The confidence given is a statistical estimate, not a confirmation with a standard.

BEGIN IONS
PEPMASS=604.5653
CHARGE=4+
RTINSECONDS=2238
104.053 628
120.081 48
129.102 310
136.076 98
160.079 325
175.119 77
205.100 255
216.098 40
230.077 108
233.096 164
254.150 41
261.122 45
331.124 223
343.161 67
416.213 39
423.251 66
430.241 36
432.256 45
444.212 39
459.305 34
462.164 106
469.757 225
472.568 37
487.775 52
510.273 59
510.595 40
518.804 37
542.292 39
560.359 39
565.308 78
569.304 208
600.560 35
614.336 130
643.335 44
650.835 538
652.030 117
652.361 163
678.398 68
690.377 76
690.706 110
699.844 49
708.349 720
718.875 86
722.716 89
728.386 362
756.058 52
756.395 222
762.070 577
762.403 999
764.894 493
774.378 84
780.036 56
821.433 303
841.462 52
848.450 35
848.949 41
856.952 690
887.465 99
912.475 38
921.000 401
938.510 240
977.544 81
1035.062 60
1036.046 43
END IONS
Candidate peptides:
  MTNDIKALIDYYEREKGLSR: 0.99
Molecular formula: C105H171N29O34S
Calculated mass: 2414.2264 Da
Precursor mass error: +2.4 ppm
Intensity explained: 77%
Taxon: Akkermansia muciniphila
Measured neutral mass: 2414.232 Da
Residues the ladder does not order: R14-E15, G17-S19
Labelled peaks: [(104.053, "M immonium"), (136.076, "Y immonium"), (175.119, "y1"), (205.100, "a2"), (216.098, "internal TN"), (230.077, "internal ND"), (233.096, "b2"), (331.124, "internal TND"), (343.161, "internal NDI"), (423.251, "y7^2"), (432.256, "y4"), (444.212, "internal TNDI"), (462.164, "b4"), (472.568, "y11^3"), (487.775, "y8^2"), (560.359, "y5"), (569.304, "y9^2"), (614.336, "y15^3"), (650.835, "y10^2"), (652.030, "y16^3"), (652.361, "y16^3 13C"), (690.377, "y17^3"), (690.706, "y17^3 13C"), (699.844, "y11-NH3^2"), (708.349, "y11^2"), (728.386, "y18^3"), (762.070, "y19^3"), (762.403, "y19^3 13C"), (764.894, "y12^2"), (774.378, "b7"), (821.433, "y13^2"), (856.952, "y14^2"), (887.465, "b8"), (921.000, "y15^2"), (977.544, "y16^2"), (1035.062, "y17^2")]

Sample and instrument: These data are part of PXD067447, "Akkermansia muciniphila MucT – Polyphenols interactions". In terms of species, the sample is from Akkermansia muciniphila ATCC BAA-835. Recorded for this sample: strain: MucT (ATCC BAA-835); material: cells; medium: basal medium; treatment: vehicle control; time: 21 h. Proteins were cut into peptides with trypsin. Setup: Orbitrap Exploris 480, HCD.